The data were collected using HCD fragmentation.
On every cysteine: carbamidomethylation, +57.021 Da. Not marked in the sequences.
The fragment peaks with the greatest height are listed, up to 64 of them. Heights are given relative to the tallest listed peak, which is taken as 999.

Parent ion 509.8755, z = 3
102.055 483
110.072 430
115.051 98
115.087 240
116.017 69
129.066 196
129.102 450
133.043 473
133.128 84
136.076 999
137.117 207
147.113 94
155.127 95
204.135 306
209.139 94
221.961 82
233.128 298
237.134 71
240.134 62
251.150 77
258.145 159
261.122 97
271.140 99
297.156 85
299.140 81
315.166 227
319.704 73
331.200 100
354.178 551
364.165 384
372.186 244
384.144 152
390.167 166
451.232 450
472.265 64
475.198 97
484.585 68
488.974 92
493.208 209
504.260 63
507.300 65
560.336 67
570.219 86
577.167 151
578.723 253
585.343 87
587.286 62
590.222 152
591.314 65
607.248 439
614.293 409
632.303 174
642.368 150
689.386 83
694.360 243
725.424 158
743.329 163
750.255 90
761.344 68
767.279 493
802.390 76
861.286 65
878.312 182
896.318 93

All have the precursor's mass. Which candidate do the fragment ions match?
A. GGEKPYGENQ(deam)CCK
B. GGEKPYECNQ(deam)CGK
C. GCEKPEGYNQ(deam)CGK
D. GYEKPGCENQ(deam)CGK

Select B (GGEKPYECNQ(deam)CGK).

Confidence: secure
Peaks accounted for: y(1) at 147.113, y(2) at 204.135, y(3) at 364.165, y(4) at 493.208, y(5) at 607.248, y(6) at 767.279, y(6)(2+) at 384.144, y(7) at 896.318, y(9)(2+) at 578.723, b(2) at 115.051, b(4) at 372.186, b(6) at 632.303, b(7) at 761.344, y(1)-18 at 129.102, y(4)-18 at 475.198, y(5)-17 at 590.222, y(6)-17 at 750.255, y(7)-18 at 878.312, b(4)-18 at 354.178, b(5)-18 at 451.232, b(6)-18 at 614.293, b(7)-18 at 743.329, int PY-28 at 233.128, int EK-18 at 240.134, int EK at 258.145, int PY at 261.122, int GEK-18 at 297.156, int GEK at 315.166, int PYE at 390.167, imm E at 102.055, imm C(cam) at 133.043, imm Y at 136.076